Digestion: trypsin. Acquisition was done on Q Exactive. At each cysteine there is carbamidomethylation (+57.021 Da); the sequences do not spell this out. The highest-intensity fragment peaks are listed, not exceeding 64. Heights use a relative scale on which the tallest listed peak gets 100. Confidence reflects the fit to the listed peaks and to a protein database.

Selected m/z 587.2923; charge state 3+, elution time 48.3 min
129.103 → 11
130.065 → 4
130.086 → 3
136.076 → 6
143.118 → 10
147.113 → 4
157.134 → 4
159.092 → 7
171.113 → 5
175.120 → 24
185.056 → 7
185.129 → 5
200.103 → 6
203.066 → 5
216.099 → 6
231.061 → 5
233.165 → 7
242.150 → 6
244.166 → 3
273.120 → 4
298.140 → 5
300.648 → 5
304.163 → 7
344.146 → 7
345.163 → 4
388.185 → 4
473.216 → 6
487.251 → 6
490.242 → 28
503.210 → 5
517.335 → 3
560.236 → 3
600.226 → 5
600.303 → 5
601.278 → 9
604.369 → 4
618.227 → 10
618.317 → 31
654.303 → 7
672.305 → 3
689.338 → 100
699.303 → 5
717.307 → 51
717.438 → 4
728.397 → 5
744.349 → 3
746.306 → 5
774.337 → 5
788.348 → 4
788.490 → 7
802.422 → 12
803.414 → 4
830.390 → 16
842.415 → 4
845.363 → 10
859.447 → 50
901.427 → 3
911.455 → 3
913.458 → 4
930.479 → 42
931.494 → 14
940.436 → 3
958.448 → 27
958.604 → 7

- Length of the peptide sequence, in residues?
  16 residues long.

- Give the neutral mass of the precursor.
  Applying (m/z − 1.00728) × 3 yields 1758.855 Da.

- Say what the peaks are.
  - y1 +R, 175.12
- y2 +E, 304.16
- y3 +W, 490.24
- y5 +AQ, 689.34
- y6 +I, 802.42
- y7 +G, 859.45
- y8 +A, 930.48
- b2 +DD, 231.06
- b5 +SGK, 503.21
- b7 +DV, 717.31
- b8 +I, 830.39
- b9 +A, 901.43
- b10 +G, 958.45
- y3-17, 473.22
- y4-17, 601.28
- y4-18^2, 300.65
- y5-17, 672.31
- y7-17, 842.42
- y8-17, 913.46
- b6-18, 600.23
- b10-18, 940.44
- a2, 203.07
- internal-GI-28, 143.12
- internal-IA-28, 157.13
- internal-GI, 171.11
- internal-IA, 185.13
- internal-AQ, 200.10
- internal-IAG, 242.15
- internal-DSGK, 388.19
- immonium W, 159.09

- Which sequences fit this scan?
  DDSGKDVIAGIAQWER, probability 99%
Probably mixed in: SQGLALSLGSLK [z=2] - y1 147.11, b2 216.10, b3 273.12, y5 517.34, y6 604.37, y8 788.49